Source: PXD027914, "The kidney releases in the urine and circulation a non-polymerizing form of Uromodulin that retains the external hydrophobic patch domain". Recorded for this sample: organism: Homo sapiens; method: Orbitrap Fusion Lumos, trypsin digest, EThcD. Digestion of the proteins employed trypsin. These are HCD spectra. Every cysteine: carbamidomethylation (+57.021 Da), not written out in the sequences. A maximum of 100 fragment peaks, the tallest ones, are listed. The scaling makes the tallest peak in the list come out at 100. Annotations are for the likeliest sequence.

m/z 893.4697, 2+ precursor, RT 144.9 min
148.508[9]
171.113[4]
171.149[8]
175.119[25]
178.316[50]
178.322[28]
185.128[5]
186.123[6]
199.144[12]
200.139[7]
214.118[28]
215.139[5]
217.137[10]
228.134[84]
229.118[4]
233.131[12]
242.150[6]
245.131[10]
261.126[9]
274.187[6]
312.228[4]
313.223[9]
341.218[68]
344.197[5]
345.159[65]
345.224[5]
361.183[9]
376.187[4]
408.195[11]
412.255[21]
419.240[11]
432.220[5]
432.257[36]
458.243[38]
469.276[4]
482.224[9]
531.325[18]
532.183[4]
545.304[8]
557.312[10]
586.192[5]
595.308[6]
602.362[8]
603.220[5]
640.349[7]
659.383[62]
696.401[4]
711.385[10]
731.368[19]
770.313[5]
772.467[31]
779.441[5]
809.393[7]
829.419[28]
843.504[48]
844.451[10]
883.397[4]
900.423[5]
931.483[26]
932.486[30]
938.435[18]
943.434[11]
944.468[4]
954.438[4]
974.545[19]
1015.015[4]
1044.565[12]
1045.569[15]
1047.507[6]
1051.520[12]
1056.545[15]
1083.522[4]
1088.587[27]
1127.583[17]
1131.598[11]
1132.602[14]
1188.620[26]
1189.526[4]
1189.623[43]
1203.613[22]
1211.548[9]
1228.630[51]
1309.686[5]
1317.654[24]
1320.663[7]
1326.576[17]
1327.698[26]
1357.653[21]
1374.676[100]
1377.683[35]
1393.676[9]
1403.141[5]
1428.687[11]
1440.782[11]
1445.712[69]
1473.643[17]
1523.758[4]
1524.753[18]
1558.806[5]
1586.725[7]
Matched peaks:
mz,ion
175.119,y1
274.187,y2
345.224,y3
432.257,y4
531.325,y5
602.362,y6
659.383,y7
772.467,y8
843.504,y9
974.545,y10
1088.587,y11
1203.613,y12
1317.654,y13
1374.676,y14
1445.712,y15
1558.806,y16
228.134,b2
341.218,b3
412.255,b4
469.276,b5
943.434,b9
1357.653,y14-NH3
1428.687,y15-NH3
200.139,a2
313.223,a3
171.113,internal LG
185.128,internal LA
242.150,internal LAG
Peptide: [+43.0058]-ALLAGNDNMALGAVSAVR (confidence 0.90)
Modifications: carbamylation on the N-terminus
Molecular formula: C74H128N24O25S
Calculated mass: 1784.9203 Da
Share of listed intensity explained: 44%
Cleavages seen: 16 of 17
Order not fixed by the main ion series: A1-L2